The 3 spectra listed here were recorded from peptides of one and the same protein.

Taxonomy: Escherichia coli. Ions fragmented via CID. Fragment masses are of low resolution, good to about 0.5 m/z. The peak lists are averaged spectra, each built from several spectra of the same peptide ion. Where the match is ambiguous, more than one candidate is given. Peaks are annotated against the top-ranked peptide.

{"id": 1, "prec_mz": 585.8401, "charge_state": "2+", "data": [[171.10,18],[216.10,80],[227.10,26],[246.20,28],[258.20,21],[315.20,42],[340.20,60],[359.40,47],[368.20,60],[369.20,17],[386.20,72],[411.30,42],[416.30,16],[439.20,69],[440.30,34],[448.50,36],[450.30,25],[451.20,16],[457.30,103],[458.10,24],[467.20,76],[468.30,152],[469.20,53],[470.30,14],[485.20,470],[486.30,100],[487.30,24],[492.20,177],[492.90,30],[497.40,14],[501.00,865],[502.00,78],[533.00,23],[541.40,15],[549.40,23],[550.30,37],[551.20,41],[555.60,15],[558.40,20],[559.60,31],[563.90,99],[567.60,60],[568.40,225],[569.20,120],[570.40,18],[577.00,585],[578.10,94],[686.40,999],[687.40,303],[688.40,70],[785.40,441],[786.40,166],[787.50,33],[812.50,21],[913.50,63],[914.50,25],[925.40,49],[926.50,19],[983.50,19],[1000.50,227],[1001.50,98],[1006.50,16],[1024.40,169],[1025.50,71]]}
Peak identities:
  246.20 y(2)
  686.40 y(6)
  785.40 y(7)
  913.50 y(8)
  1000.50 y(9)
  501.00 y(9)++
  550.30 y(10)++
  171.10 b(2)
  258.20 b(3)
  386.20 b(4)
  485.20 b(5)
  812.50 b(8)
  925.40 b(9)
  1024.40 b(10)
  368.20 b(4)-H2O
  467.20 b(5)-H2O
  468.30 b(5)-NH3
  1006.50 b(10)-H2O
  457.30 y(8)++ or a(5)
  492.20 y(9)-H2O++ or y(9)-NH3++
  577.00 prec-H2O++
  469.20 b(5)-NH3 M+1
  486.30 b(5) M+1
  687.40 y(6) M+1
  786.40 y(7) M+1
  914.50 y(8) M+1
  926.50 b(9) M+1
  1001.50 y(9) M+1
  1025.50 b(10) M+1
Top candidate: AVSQVTPELVK
Probability: 99%

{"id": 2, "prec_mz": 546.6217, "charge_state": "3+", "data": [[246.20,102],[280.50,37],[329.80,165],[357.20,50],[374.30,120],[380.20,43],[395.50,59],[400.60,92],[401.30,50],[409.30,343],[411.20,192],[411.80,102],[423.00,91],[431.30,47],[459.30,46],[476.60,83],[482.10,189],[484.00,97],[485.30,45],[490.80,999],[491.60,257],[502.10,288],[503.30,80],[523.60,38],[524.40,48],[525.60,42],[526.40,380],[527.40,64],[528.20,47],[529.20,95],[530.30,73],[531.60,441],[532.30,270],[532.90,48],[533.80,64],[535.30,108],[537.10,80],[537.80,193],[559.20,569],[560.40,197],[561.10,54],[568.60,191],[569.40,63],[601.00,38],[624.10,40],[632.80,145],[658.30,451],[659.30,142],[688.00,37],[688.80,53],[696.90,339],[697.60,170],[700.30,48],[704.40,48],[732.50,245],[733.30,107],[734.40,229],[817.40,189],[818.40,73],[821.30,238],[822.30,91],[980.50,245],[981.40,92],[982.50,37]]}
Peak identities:
  246.20 y(2)
  374.30 y(3)
  502.10 y(4)
  559.20 y(5)
  658.30 y(6)
  329.80 y(6)++
  821.30 y(7)
  411.20 y(7)++
  734.40 y(13)++
  704.40 b(7)
  817.40 b(8)
  409.30 b(8)++
  980.50 b(9)
  490.80 b(9)++
  568.60 b(11)++
  632.80 b(12)++
  696.90 b(13)++
  732.50 b(14)++
  357.20 y(3)-NH3
  532.30 b(5)-H2O
  503.30 y(4) M+1
  659.30 y(6) M+1
  818.40 b(8) M+1
  822.30 y(7) M+1
  981.40 b(9) M+1
Top candidate: AVHNQPGLYVGQQAR
Probability: 99%

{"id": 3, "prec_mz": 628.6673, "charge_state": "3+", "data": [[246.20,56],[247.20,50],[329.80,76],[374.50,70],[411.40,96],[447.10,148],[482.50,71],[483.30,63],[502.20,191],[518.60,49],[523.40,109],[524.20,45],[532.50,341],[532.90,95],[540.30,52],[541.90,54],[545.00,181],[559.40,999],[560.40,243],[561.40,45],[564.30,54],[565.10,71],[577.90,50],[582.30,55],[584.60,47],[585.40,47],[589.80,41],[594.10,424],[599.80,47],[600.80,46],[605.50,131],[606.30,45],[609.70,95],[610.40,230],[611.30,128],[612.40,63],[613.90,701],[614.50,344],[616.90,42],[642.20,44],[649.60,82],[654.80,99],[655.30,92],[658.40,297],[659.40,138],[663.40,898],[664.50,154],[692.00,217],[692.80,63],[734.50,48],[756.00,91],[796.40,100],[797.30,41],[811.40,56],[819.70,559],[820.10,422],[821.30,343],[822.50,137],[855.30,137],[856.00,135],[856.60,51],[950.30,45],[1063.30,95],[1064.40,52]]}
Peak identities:
  246.20 y(2)
  502.20 y(4)
  559.40 y(5)
  658.40 y(6)
  329.80 y(6)++
  411.40 y(7)++
  545.00 y(10)++
  734.50 y(13)++
  819.70 y(15)++
  796.40 b(7)
  447.10 b(8)++
  950.30 b(9)
  532.50 b(10)++
  613.90 b(11)++
  663.40 b(12)++
  692.00 b(13)++
  756.00 b(14)++
  820.10 b(15)++
  855.30 b(16)++
  523.40 b(10)-H2O++ or y(14)+++
  654.80 b(12)-NH3++ or b(12)-H2O++
  560.40 y(5) M+1
  659.40 y(6) M+1
  797.30 b(7) M+1
Top candidate: FVAVHNQPGLYVGQQAR
Probability: 99%

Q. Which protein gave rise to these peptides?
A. Outer membrane protein Slp (slp, P37194).

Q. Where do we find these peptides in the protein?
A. FVAVHNQPGLYVGQQAR (38-54), AVHNQPGLYVGQQAR (40-54), AVSQVTPELVK (178-188).

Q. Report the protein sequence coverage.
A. Together they cover 28 out of 188 residues (15%).